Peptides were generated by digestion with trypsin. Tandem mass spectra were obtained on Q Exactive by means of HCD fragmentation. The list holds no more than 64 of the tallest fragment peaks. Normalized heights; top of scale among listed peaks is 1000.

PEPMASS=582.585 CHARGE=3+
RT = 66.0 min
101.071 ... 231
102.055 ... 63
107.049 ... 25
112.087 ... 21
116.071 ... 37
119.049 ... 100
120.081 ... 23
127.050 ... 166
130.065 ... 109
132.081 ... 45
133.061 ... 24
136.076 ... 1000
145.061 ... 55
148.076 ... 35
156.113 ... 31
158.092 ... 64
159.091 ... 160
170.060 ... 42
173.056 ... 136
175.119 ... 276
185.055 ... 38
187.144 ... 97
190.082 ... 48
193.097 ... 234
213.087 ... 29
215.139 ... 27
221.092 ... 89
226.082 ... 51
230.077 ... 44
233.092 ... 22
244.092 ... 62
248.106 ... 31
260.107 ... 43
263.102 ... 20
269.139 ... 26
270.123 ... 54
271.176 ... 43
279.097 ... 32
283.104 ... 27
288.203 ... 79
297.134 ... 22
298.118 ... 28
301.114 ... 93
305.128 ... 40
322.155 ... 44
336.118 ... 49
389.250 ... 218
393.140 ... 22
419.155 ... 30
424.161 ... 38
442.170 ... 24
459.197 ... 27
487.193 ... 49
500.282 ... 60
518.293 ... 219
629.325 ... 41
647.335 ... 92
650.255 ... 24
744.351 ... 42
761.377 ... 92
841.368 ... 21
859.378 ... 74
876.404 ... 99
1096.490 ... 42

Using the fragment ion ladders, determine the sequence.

Precursor neutral mass is 1744.733 Da (m/z 582.585, charge state 3+).

y ions, from the C-terminus, starting at water plus a proton (19.018):
y1 175.119: +156.101 = R
y2 288.203: +113.084 = L/I
y3 389.250: +101.047 = T
y4 518.293: +129.043 = E
y5 647.335: +129.042 = E
y6 761.377: +114.042 = N
y7 876.404: +115.027 = D
y9 1096.490: +220.086 = a gap consistent with G + Y
Last y ion to whole peptide (MH+): 649.25 = unidentified residues

b ladder as read from the N-terminus, with a proton (1.007) as the base:
b2 173.056: +172.049 = a gap consistent with D + G
b3 301.114: +128.058 = Q
b4 487.193: +186.079 = W
b5 650.255: +163.062 = Y

What the steps support is (172.049 Da)QWY(220.086 Da)DNEETLR; they leave the rest open. Each L may be isoleucine.

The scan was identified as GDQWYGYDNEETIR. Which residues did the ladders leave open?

The gap of 172.049 is GD, calculated 172.048.
The gap of 220.086 is GY, calculated 220.085.
The whole peptide comes to 1744.733 Da, against 1744.733 measured.

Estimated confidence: 0.99
What each peak is: 136.08 imm. Y, 175.12 y1, 193.10 int. YG-CO, 101.07 imm. Q, 518.29 y4, 389.25 y3, 159.09 imm. W, 173.06 b2, 876.40 y7, 187.14 int. TI-CO, 301.11 b3, 647.34 y5, 761.38 y6, 221.09 int. YG, 288.20 y2, 859.38 y7-NH3, 158.09 y1-NH3, 102.06 imm. E, 244.09 int. DQ, 500.28 y4-H2O, 145.06 a2, 487.19 b4, 336.12 int. GYD, 230.08 int. DN, 271.18 y2-NH3, 1096.49 y9, 744.35 y6-NH3, 629.33 y5-H2O, 279.10 int. YD, 215.14 int. TI, 283.10 b3-H2O, 459.20 a4, 650.26 b5, 393.14 int. YDN, 112.09 imm. R-NH3